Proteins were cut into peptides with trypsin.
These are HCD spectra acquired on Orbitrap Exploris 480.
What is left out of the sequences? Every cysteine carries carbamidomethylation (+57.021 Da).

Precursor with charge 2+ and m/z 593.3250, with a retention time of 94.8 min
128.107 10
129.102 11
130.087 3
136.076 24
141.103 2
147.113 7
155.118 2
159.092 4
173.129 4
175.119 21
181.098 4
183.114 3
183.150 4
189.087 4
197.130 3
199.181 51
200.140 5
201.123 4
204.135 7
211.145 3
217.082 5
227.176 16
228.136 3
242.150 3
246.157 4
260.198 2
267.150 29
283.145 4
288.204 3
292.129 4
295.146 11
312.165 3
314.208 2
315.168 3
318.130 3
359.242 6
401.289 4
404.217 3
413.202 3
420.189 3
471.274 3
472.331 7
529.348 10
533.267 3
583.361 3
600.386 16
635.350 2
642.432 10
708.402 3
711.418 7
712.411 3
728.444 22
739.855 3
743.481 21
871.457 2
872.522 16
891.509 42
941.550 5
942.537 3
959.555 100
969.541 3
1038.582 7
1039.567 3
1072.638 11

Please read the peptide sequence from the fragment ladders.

For the precursor at m/z 593.3250 in charge state 2+, the neutral mass is 1184.635 Da.

From the C-terminus, the y series, with water plus one proton (19.018) as its origin:
y1 175.119: +156.101 = R
y2 246.157: +71.038 = A
y3 359.242: +113.085 = L/I
y4 472.331: +113.089 = L/I
y5 600.386: +128.055 = Q
y6 728.444: +128.058 = Q
y7 891.509: +163.065 = Y
y8 1038.582: +147.073 = F
Delta (MH+ - last y): 147.06 = F

So the match is FFYQQLLAR, and its mass works out to 1184.634 Da. The masses do not tell L from I, so that choice is not read from the ladders.

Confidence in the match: very high, 99%
Peak identities: 891.509 y7, 267.150 a2, 136.076 Y immonium, 728.444 y6, 175.119 y1, 600.386 y5, 295.146 b2, 711.418 y6-NH3, 1038.582 y8, 472.331 y4, 359.242 y3, 246.157 y2, 583.361 y5-NH3, 420.189 int(YQQ)